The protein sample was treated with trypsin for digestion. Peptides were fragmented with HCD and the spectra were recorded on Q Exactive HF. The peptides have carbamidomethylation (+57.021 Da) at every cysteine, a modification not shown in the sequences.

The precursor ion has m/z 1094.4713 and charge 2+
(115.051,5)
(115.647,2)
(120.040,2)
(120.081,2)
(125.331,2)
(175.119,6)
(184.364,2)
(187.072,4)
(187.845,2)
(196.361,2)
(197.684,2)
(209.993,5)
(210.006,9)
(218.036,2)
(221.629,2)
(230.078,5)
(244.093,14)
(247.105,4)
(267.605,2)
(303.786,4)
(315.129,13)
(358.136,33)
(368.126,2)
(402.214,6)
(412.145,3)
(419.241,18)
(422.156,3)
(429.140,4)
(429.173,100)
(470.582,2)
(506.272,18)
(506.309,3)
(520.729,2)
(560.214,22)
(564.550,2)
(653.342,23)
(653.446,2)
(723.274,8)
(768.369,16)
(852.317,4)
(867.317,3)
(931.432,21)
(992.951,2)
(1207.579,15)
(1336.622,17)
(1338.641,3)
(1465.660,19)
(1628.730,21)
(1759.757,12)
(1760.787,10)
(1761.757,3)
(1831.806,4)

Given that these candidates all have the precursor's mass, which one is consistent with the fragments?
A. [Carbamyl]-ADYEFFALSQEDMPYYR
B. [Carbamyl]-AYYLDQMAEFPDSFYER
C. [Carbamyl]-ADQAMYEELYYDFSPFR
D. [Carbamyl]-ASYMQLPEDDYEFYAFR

Choose C, [Carbamyl]-ADQAMYEELYYDFSPFR.

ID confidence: 90%
Fragment annotation: y1 = 175.119, y3 = 419.241, y4 = 506.272, y5 = 653.342, y6 = 768.369, y7 = 931.432, y9 = 1207.579, y10 = 1336.622, y11 = 1465.660, y12 = 1628.730, y13 = 1759.757, b1 = 115.051, b2 = 230.078, b3 = 358.136, b4 = 429.173, b5 = 560.214, b6 = 723.274, b7 = 852.317, y3-NH3 = 402.214, b4-NH3 = 412.145, int(DQ) = 244.093, int(DQA) = 315.129, int(YEE) = 422.156, imm F = 120.081